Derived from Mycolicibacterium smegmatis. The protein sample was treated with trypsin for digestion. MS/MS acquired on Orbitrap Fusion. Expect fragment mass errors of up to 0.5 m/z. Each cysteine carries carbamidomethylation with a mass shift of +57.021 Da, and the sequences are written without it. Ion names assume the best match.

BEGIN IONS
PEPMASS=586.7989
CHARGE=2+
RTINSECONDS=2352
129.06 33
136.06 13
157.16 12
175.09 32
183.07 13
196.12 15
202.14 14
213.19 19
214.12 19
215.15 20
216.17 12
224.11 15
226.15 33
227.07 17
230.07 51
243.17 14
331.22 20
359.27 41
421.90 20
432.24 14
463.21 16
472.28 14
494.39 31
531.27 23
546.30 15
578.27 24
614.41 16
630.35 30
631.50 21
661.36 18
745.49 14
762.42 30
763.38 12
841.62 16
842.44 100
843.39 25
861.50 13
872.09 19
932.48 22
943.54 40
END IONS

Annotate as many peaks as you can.
| m/z | ion |
|---|---|
| 175.09 | y1 |
| 359.27 | y3 |
| 531.27 | y5 |
| 630.35 | y6 |
| 745.49 | y7 |
| 842.44 | y8 |
| 421.90 | y8^2+ |
| 943.54 | y9 |
| 472.28 | y9^2+ |
| 230.07 | b2 |
| 331.22 | b3 |
| 157.16 | y1-H2O |
| 213.19 | b2-NH3 |
| 202.14 | a2 |
| 843.39 | y8 13C |

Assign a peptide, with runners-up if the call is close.
TQTPDVGDLAR
Estimated confidence: 99%
Also possible: -

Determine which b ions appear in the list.
b2 and b3.

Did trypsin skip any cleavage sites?
No.

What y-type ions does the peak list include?
y1, y3, y5, y6, y7, y8 and y9.